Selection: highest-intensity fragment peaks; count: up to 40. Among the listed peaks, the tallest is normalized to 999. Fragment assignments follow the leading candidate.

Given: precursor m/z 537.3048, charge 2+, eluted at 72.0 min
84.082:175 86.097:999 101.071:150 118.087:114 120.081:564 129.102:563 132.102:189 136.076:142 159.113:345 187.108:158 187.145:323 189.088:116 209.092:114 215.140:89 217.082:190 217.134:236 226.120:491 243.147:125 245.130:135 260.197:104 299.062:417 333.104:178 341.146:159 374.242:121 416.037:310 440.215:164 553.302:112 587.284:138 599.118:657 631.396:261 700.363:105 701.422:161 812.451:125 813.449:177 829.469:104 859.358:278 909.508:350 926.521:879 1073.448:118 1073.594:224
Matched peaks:
- 132.102: y1
- 260.197: y2
- 374.242: y3
- 701.422: y6
- 829.469: y7
- 926.521: y8
- 245.130: b2
- 587.284: b5
- 700.363: b6
- 812.451: y7-NH3
- 909.508: y8-NH3
- 217.134: a2
- 1073.594: precursor
- 226.120: int(PQ)
- 243.147: int(NK)
- 341.146: int(PQD)
- 440.215: int(PQDV)
- 553.302: int(PQDVI)
- 84.082: imm K-NH3
- 86.097: imm L/I
- 101.071: imm Q
- 120.081: imm F
Suggested sequence: FPQDVINKL [very high]
Intensity explained: 56%
Backbone bonds with an ion: 7 of 8
Source protein: Aryl hydrocarbon receptor (AHR, P35869)
Residues: 56-64
Species: Homo sapiens
Measured neutral mass: 1072.595 Da
Stretches of unproven order: D4-V5

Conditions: Species of origin: Homo sapiens. Experimental condition: extract: MHC class I immunoprecipitated peptides. The peptides were measured without protease digestion. The peptides were measured on orbitrap.